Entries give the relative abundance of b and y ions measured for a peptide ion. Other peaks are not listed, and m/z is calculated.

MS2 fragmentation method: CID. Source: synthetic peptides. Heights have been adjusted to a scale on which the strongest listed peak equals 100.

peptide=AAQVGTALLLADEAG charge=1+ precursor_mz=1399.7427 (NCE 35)
- 462.183,1 "y5"
- 528.278,1 "b6"
- 575.267,1 "y6"
- 599.315,1 "b7"
- 688.351,1 "y7"
- 712.399,5 "b8"
- 801.435,2 "y8"
- 825.483,16 "b9"
- 872.472,1 "y9"
- 938.567,25 "b10"
- 973.520,1 "y10"
- 1009.604,30 "b11"
- 1030.542,1 "y11"
- 1124.631,12 "b12"
- 1129.610,1 "y12"
- 1253.674,49 "b13"
- 1257.668,2 "y13"
- 1324.711,100 "b14"
- 1328.706,1 "y14"

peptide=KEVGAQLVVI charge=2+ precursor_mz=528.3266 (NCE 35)
- 231.170,24 "y2"
- 243.140,1 "b5(2+)"
- 258.145,1 "b2"
- 307.169,1 "b6(2+)"
- 330.239,2 "y3"
- 357.213,2 "b3"
- 363.711,3 "b7(2+)"
- 413.245,24 "b8(2+)"
- 414.235,10 "b4"
- 443.323,3 "y4"
- 462.779,100 "b9(2+)"
- 485.272,9 "b5"
- 571.381,4 "y5"
- 613.330,6 "b6"
- 642.419,1 "y6"
- 699.440,1 "y7"
- 726.414,11 "b7"
- 798.508,2 "y8"
- 825.483,75 "b8"
- 924.551,28 "b9"
- 927.551,1 "y9"

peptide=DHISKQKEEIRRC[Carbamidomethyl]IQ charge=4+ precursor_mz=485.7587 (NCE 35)
- 147.076,2 "y1"
- 227.108,1 "b4(2+)"
- 237.126,1 "b6(3+)"
- 244.803,4 "y5(3+)"
- 253.093,29 "b2"
- 260.160,1 "y2"
- 279.824,1 "b7(3+)"
- 282.497,1 "y6(3+)"
- 288.650,1 "y4(2+)"
- 291.156,1 "b5(2+)"
- 325.512,1 "y7(3+)"
- 355.185,2 "b6(2+)"
- 366.177,11 "b3"
- 368.526,1 "y8(3+)"
- 403.547,2 "b10(3+)"
- 411.224,3 "y9(3+)"
- 419.233,5 "b7(2+)"
- 420.191,1 "y3"
- 423.242,89 "y6(2+)"
- 453.209,22 "b4"
- 453.910,6 "y10(3+)"
- 487.764,2 "y7(2+)"
- 496.609,6 "y11(3+)"
- 507.615,2 "b12(3+)"
- 525.619,49 "y12(3+)"
- 548.275,26 "b9(2+)"
- 552.285,36 "y8(2+)"
- 560.958,4 "b13(3+)"
- 563.314,100 "y13(3+)"
- 576.292,6 "y4"
- 581.304,10 "b5"
- 598.653,20 "b14(3+)"
- 604.817,5 "b10(2+)"
- 616.332,47 "y9(2+)"
- 680.362,20 "y10(2+)"
- 709.363,1 "b6"
- 732.393,1 "y5"
- 744.409,5 "y11(2+)"
- 787.925,5 "y12(2+)"
- 837.458,1 "b7"
- 844.467,1 "y13(2+)"
- 845.477,1 "y6"
- 974.520,1 "y7"

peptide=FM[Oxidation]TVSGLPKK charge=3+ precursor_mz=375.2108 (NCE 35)
- 138.108,1 "y2(2+)"
- 147.113,8 "y1"
- 186.634,29 "y3(2+)"
- 243.176,5 "y4(2+)"
- 271.687,10 "y5(2+)"
- 275.208,6 "y2"
- 295.111,36 "b2"
- 315.203,19 "y6(2+)"
- 364.737,19 "y7(2+)"
- 372.261,2 "y3"
- 396.159,5 "b3"
- 415.261,100 "y8(2+)"
- 485.345,5 "y4"
- 488.778,43 "y9(2+)"
- 489.260,33 "b9(2+)"
- 495.227,8 "b4"
- 542.366,17 "y5"
- 582.259,1 "b5"
- 629.398,49 "y6"
- 639.281,42 "b6"
- 728.466,2 "y7"
- 752.365,2 "b7"
- 829.514,1 "y8"
- 849.417,1 "b8"

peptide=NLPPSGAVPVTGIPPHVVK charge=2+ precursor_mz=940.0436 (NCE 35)
- 325.187,4 "b3"
- 345.250,1 "y3"
- 422.240,1 "b4"
- 474.287,1 "y9(2+)"
- 482.309,4 "y4"
- 509.272,18 "b5"
- 566.293,1 "b6"
- 572.348,1 "y11(2+)"
- 579.361,2 "y5"
- 637.330,7 "b7"
- 657.401,1 "y13(2+)"
- 676.414,73 "y6"
- 729.427,2 "y15(2+)"
- 736.399,54 "b8"
- 767.922,1 "b16(2+)"
- 789.498,3 "y7"
- 817.457,12 "b17(2+)"
- 833.452,2 "b9"
- 846.520,8 "y8"
- 866.991,7 "b18(2+)"
- 883.022,14 "y18(2+)"
- 932.520,12 "b10"
- 947.567,3 "y9"
- 1033.568,5 "b11"
- 1046.636,2 "y10"
- 1090.589,2 "b12"
- 1143.688,100 "y11"
- 1203.673,39 "b13"
- 1242.757,13 "y12"
- 1300.726,2 "b14"
- 1313.794,3 "y13"
- 1370.815,5 "y14"
- 1397.779,1 "b15"
- 1457.848,1 "y15"
- 1534.838,1 "b16"
- 1554.900,9 "y16"
- 1633.906,2 "b17"
- 1651.953,3 "y17"
- 1732.974,1 "b18"

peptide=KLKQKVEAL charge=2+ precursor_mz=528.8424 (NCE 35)
- 203.139,6 "y2"
- 242.186,8 "b2"
- 249.674,1 "b4(2+)"
- 280.176,1 "y5(2+)"
- 332.182,3 "y3"
- 344.205,1 "y6(2+)"
- 363.255,3 "b6(2+)"
- 370.281,29 "b3"
- 408.253,8 "y7(2+)"
- 427.777,43 "b7(2+)"
- 431.250,4 "y4"
- 463.295,100 "b8(2+)"
- 464.795,10 "y8(2+)"
- 498.340,4 "b4"
- 559.345,9 "y5"
- 626.435,8 "b5"
- 687.404,12 "y6"
- 725.503,15 "b6"
- 815.499,30 "y7"
- 854.546,11 "b7"
- 925.583,1 "b8"
- 928.583,22 "y8"

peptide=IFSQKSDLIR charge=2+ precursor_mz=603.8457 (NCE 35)
- 175.119,5 "y1"
- 261.160,17 "b2"
- 288.203,4 "y2"
- 302.177,1 "y5(2+)"
- 346.192,1 "b6(2+)"
- 348.192,5 "b3"
- 366.224,3 "y6(2+)"
- 401.287,64 "y3"
- 430.253,2 "y7(2+)"
- 460.248,1 "b8(2+)"
- 473.769,100 "y8(2+)"
- 476.250,5 "b4"
- 516.314,12 "y4"
- 547.304,40 "y9(2+)"
- 691.377,3 "b6"
- 731.441,46 "y6"
- 806.404,23 "b7"
- 859.500,18 "y7"
- 919.488,2 "b8"
- 946.532,60 "y8"
- 1032.572,11 "b9"
- 1093.600,2 "y9"

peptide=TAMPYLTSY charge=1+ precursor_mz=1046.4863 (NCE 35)
- 304.133,1 "b3"
- 370.161,1 "y3"
- 401.185,1 "b4"
- 483.245,1 "y4"
- 564.249,5 "b5"
- 646.308,1 "y5"
- 677.333,33 "b6"
- 743.361,100 "y6"
- 778.380,25 "b7"
- 865.412,18 "b8"
- 874.401,33 "y7"
- 945.439,1 "y8"

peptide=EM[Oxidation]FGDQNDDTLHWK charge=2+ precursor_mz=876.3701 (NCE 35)
- 277.085,5 "b2"
- 333.192,44 "y2"
- 424.154,6 "b3"
- 470.251,49 "y3"
- 481.175,2 "b4"
- 583.335,17 "y4"
- 596.202,13 "b5"
- 636.286,8 "y10(2+)"
- 664.797,16 "y11(2+)"
- 684.383,65 "y5"
- 710.278,2 "b12(2+)"
- 724.261,4 "b6"
- 738.331,100 "y12(2+)"
- 799.410,54 "y6"
- 803.317,11 "b13(2+)"
- 838.304,4 "b7"
- 914.437,27 "y7"
- 953.331,13 "b8"
- 1028.480,47 "y8"
- 1068.357,17 "b9"
- 1156.538,53 "y9"
- 1169.405,3 "b10"
- 1271.565,15 "y10"
- 1282.489,9 "b11"
- 1328.587,31 "y11"
- 1419.548,26 "b12"
- 1475.655,26 "y12"
- 1605.627,6 "b13"

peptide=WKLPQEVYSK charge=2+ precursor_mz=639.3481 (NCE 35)
- 234.145,2 "y2"
- 313.163,1 "y5(2+)"
- 315.182,18 "b2"
- 327.192,1 "b5(2+)"
- 377.193,1 "y6(2+)"
- 391.713,1 "b6(2+)"
- 397.208,4 "y3"
- 425.719,1 "y7(2+)"
- 428.266,33 "b3"
- 441.248,1 "b7(2+)"
- 482.261,1 "y8(2+)"
- 496.277,4 "y4"
- 522.779,1 "b8(2+)"
- 525.318,1 "b4"
- 546.308,5 "y9(2+)"
- 566.295,1 "b9(2+)"
- 625.319,2 "y5"
- 653.377,1 "b5"
- 753.378,1 "y6"
- 782.420,3 "b6"
- 850.430,100 "y7"
- 881.488,4 "b7"
- 963.515,73 "y8"
- 1044.551,4 "b8"
- 1091.609,2 "y9"
- 1131.583,3 "b9"